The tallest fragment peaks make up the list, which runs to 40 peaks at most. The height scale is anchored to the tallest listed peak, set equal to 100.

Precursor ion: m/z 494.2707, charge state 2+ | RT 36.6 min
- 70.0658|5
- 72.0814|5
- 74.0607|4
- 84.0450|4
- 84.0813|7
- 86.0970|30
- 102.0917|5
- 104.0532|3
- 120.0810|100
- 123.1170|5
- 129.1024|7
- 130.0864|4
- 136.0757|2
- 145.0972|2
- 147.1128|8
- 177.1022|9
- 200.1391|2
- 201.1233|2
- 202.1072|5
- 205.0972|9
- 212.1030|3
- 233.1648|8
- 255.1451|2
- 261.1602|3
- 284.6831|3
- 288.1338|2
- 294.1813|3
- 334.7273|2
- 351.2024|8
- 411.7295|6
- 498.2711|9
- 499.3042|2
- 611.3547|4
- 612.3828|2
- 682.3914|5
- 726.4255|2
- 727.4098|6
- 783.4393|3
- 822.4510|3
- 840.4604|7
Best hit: FGTALFGFK (secure)
Modified residues: none
Precursor mass error: +4.3 ppm
Explained intensity: 80%
Bond coverage: 8 of 8
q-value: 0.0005
Protein: DivIVA domain-containing protein (Cthe_0361, A3DCC0)
Location: 7-15
Organism: Acetivibrio thermocellus
Assignments:
74.0607 immonium T
84.0813 immonium K-NH3
86.0970 immonium L/I
120.0810 immonium F
129.1024 y1-H2O
130.0864 y1-NH3
147.1128 y1
177.1022 a2
205.0972 b2
233.1648 internal LF-CO
261.1602 internal LF
288.1338 b3-H2O
294.1813 y2
351.2024 y3
411.7295 y8-H2O 2+
498.2711 y4
611.3547 y5
682.3914 y6
783.4393 y7
822.4510 y8-H2O
840.4604 y8

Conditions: Conditions of this sample: organism: SEM1b microbial consortium (Ruminiclostridium thermocellum, Coprothermobacter proteolyticus, Methanothermobacter thermautotrophicus and others); material: cells from culture; medium: spruce cellulose medium; time: 13 h. Proteolysis: trypsin. Spectra were acquired by HCD fragmentation; the instrument was Q Exactive.